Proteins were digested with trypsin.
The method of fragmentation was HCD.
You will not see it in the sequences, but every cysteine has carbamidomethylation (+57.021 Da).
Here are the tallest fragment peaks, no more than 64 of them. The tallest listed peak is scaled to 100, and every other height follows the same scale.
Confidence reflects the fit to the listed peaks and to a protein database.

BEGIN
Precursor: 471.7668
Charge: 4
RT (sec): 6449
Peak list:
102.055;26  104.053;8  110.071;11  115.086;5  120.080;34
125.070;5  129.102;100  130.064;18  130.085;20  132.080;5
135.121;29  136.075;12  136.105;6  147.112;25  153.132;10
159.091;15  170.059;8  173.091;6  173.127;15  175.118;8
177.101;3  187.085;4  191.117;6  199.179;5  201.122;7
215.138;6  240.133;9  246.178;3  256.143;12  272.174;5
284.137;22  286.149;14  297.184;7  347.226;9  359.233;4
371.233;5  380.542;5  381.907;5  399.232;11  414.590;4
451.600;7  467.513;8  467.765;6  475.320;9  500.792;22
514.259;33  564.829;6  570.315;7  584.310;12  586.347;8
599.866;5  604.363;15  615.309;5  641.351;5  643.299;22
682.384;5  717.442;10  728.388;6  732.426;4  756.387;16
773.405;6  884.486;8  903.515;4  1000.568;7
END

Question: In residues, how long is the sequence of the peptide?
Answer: 15 amino acid residues.

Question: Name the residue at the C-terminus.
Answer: Lysine, K.

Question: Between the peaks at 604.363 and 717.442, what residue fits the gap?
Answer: With a residue mass of 113.084, leucine or isoleucine (L/I) matches the gap of 113.079.

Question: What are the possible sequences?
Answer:
1. RELDELKPWIEKTVK	99%

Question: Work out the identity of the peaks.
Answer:
147.112: y1
246.178: y2
347.226: y3
475.320: y4
604.363: y5
717.442: y6
359.233: y6++
903.515: y7
1000.568: y8
500.792: y8++
564.829: y9++
414.590: y10+++
286.149: b2
399.232: b3
514.259: b4
643.299: b5
756.387: b6
884.486: b7
584.310: b9++
129.102: y1-H2O
130.085: y1-NH3
586.347: y5-H2O
191.117: b3-H2O++
371.233: a3
615.309: a5
728.388: a6
467.513: precursor-NH3++++
102.055: E immonium
159.091: W immonium
467.765: precursor-NH3++++ isotope